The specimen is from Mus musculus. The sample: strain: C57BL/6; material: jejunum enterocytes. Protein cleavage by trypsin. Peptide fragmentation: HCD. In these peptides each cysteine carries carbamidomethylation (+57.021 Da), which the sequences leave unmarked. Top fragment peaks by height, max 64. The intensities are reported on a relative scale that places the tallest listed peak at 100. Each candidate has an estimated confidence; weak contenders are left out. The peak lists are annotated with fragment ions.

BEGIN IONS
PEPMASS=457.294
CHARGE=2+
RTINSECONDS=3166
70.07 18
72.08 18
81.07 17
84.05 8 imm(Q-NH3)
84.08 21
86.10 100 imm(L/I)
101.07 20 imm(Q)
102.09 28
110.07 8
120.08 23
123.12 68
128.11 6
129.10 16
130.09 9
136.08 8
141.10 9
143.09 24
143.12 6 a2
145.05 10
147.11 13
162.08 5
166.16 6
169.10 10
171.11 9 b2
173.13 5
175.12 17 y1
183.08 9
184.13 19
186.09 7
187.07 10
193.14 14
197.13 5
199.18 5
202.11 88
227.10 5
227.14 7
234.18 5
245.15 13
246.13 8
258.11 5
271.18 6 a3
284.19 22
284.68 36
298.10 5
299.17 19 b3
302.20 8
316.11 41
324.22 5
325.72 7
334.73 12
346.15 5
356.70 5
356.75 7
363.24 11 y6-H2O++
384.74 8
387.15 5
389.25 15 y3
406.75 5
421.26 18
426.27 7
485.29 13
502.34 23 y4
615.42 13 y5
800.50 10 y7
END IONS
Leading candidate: IGQIITIR
Probability: 99%
Molecular formula: C41H76N12O11
Backbone bonds with an ion: 6 of 7
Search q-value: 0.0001
Source protein: Acetyl-coenzyme A thioesterase (Acot12, Q9DBK0)
Location: 68-75
Precursor neutral mass: 912.573 Da
Order not fixed by the main ion series: T6-I7